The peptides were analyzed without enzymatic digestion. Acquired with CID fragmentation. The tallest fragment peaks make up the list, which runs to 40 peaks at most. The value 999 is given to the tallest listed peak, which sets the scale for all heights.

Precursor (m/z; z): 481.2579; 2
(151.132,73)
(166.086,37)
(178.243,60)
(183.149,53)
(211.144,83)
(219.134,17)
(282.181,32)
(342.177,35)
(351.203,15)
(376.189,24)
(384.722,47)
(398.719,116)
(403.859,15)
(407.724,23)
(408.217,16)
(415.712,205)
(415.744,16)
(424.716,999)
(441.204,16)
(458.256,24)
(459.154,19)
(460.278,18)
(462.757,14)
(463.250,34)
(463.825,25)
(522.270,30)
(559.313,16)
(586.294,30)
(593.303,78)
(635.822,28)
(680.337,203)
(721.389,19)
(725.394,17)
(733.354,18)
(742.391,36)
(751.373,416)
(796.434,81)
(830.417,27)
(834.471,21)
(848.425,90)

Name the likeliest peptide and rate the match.
LPASAREAF (0.99)

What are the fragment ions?
166.09 y1, 522.27 y4, 593.30 y5, 680.34 y6, 751.37 y7, 376.19 y7++, 848.43 y8, 424.72 y8++, 211.14 b2, 282.18 b3, 725.39 b7, 796.43 b8, 398.72 b8++, 830.42 y8-H2O, 415.71 y8-H2O++, 351.20 b4-H2O, 183.15 a2

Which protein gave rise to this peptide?
Carbohydrate sulfotransferase 12 (CHST12, Q9NRB3), residues 284 to 292.